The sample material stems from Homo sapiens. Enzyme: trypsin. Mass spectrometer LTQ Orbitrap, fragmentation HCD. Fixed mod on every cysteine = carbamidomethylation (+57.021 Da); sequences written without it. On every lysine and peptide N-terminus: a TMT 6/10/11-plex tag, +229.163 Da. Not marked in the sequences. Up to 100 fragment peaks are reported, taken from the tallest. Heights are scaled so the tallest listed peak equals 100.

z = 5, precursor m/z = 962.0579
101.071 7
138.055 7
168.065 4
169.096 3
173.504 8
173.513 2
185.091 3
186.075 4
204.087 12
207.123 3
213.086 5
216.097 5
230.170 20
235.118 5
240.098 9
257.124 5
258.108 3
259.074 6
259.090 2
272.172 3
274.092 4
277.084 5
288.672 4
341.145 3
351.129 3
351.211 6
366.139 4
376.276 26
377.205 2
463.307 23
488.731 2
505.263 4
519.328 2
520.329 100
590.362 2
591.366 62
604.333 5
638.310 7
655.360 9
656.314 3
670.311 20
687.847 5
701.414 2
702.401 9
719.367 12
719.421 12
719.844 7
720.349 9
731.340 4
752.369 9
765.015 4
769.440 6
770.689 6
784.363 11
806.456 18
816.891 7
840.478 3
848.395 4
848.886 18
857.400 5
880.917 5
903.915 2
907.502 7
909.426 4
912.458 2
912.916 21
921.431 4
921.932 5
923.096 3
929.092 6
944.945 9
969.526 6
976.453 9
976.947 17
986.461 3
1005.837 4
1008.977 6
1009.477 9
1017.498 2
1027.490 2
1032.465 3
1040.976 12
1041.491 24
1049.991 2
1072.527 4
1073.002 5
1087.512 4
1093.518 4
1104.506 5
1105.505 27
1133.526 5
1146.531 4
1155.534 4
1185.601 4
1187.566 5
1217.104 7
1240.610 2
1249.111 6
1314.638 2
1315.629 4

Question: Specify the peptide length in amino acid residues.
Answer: The peptide has 36 residues.

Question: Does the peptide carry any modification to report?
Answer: Yes. Mods: oxidation on M1 and oxidation on M28.

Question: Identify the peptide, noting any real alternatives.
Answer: M(ox)QVDQEEPHVEEQQQQTPAENKAESEEM(ox)ETSQAGSK 0.99

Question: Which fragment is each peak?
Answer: 376.276: y1; 463.307: y2; 520.329: y3; 591.366: y4; 719.421: y5; 806.456: y6; 907.502: y7; 1249.111: y19 2+; 377.205: b1; 505.263: b2; 604.333: b3; 976.453: b6; 1105.505: b7; 670.311: b9 2+; 719.844: b10 2+; 784.363: b11 2+; 848.886: b12 2+; 912.916: b13 2+; 976.947: b14 2+; 1040.976: b15 2+; 1155.534: b17 2+; 1093.518: b24 3+; 701.414: y5-H2O; 702.401: y5-NH3; 351.211: y5-H2O 2+; 1217.104: y19-CH4SO 2+; 655.360: b4-CH4SO; 912.458: b6-CH4SO; 903.915: b13-H2O 2+; 1032.465: b15-NH3 2+; 1146.531: b17-H2O 2+; 169.096: int PA; 207.123: int PH-CO; 216.097: int SQ; 235.118: int PH; 240.098: int QE-H2O; 257.124: int QQ; 258.108: int QE; 259.074: int EM(ox)-H2O; 259.090: int EE; 277.084: int EM(ox); 769.440: int PAENK; 840.478: int PAENKA; 101.071: immonium Q; 230.170: tag ion; 720.349: b10 2+ 13C

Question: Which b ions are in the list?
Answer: b1, b2, b3, b6, b7, b9, b10, b11, b12, b13, b14, b15, b17 and b24.

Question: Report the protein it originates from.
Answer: Heat shock 70 kDa protein 4 (HSPA4, P34932), residues 522 to 557.